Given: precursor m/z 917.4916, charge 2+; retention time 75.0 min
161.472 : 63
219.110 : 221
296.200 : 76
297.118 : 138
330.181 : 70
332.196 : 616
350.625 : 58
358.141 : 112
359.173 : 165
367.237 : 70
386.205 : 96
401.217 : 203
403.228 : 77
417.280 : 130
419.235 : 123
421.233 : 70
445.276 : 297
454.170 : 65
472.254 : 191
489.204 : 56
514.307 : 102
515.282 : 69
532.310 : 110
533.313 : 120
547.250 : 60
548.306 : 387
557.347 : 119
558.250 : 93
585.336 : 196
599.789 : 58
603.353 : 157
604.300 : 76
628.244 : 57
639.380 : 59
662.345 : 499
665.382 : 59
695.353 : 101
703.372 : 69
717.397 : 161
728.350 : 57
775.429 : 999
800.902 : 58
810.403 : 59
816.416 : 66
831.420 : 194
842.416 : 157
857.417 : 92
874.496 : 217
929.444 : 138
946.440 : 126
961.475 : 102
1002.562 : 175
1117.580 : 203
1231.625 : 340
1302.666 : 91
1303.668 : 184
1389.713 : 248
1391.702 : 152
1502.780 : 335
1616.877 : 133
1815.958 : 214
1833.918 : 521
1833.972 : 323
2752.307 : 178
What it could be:
- FAIISANDQVLNSTNVK: 99%
Mods: none
Elemental formula: C80H132N22O27
Intensity explained: 54%
Cleavages seen: 11 of 16
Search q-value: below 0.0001
Species: Schizosaccharomyces pombe
Neutral mass: 1832.969 Da
Explained peaks:
775.429 y7
332.196 b3
662.345 y6
548.306 y5
1231.625 y11
1502.780 y14
1833.972 precursor
445.276 b4
1389.713 y13
219.110 b2
874.496 y8
1117.580 y10
585.336 b6-18
1002.562 y9
717.397 b7
603.353 b6
532.310 b5
514.307 b5-18
695.353 y13^2
386.205 internal ISAN
1302.666 y12

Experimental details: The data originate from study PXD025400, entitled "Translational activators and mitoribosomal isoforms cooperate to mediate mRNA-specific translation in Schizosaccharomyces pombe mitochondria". The material is from Schizosaccharomyces pombe 927. The digestion used trypsin. The data come from timsTOF Pro.